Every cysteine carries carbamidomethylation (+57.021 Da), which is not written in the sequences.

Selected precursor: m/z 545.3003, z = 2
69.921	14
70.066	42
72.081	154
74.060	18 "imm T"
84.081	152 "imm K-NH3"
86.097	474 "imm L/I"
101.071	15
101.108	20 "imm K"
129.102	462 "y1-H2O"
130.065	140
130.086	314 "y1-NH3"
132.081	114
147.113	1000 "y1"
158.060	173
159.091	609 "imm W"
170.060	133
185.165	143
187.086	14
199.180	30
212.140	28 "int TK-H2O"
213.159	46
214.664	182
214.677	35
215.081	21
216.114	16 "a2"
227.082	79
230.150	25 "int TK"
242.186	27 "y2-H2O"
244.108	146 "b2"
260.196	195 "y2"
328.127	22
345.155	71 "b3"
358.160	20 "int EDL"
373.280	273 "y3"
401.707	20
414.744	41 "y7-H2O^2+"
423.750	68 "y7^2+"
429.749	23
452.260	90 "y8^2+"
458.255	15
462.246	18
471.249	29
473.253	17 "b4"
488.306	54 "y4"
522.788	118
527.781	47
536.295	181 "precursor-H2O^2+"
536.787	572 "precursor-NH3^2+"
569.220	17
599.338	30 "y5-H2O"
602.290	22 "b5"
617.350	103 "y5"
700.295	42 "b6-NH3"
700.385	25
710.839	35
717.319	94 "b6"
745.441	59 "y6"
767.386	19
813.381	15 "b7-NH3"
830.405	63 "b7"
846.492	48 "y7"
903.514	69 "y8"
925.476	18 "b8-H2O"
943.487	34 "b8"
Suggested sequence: WGTKEDLLK
How sure: high, 99%
Also possible: none close
Modifications: none | Formula: C50H80N12O15 | Calculated monoisotopic mass: 1088.5866 Da | Precursor error: -0.5 ppm | Matched intensity: 76% | Cleavages seen: 8 of 8 | Taxon: Cryptococcus neoformans | Neutral mass: 1088.586 Da | Order not fixed by the main ion series: none

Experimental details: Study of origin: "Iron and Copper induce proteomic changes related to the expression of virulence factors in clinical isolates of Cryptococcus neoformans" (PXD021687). The sample under study is from Cryptococcus neoformans VNI. Conditions of this sample: strain: clinical isolate 2807 (VNI); material: cytoplasmic protein extract of yeast cells; medium: minimal medium. Digestion was done with trypsin. Instrument: Q Exactive HF.